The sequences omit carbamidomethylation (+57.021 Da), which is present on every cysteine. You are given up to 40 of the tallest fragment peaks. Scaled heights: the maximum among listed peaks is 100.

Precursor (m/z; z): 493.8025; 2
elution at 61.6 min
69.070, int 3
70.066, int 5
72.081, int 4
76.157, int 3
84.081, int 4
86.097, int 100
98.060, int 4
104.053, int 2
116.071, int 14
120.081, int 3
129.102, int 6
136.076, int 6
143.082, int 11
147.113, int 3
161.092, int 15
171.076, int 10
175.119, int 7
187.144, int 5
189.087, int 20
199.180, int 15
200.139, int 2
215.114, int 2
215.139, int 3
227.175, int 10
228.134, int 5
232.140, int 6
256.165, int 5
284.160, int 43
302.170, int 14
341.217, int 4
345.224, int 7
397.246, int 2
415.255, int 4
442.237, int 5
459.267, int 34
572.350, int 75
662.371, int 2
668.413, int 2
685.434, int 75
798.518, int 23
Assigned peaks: {"175.119": "y1", "232.140": "y2", "345.224": "y3", "459.267": "y4", "572.350": "y5", "685.434": "y6", "798.518": "y7", "189.087": "b2", "302.170": "b3", "415.255": "b4", "215.114": "y2-NH3", "442.237": "y4-NH3", "668.413": "y6-NH3", "171.076": "b2-H2O", "284.160": "b3-H2O", "397.246": "b4-H2O", "161.092": "a2", "187.144": "internal TI-CO", "199.180": "internal IL-CO", "200.139": "internal LN-CO", "215.139": "internal TI", "227.175": "internal IL", "228.134": "internal LN", "341.217": "internal LLN", "86.097": "imm L/I"}
Candidate sequences:
* STILLNIGR - confident, 99%
PTMs: none | Calculated monoisotopic mass: 985.5920 Da | Mass error: -1.6 ppm | Share of listed intensity explained: 87% | Organism: Segatella baroniae | Neutral mass: 985.590 Da

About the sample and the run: The sample under study is from Segatella baroniae B14. Sample conditions: strain: B14; material: cells; medium: M2-B. Protease for the digest: trypsin. Acquisition: HCD on Q Exactive HF.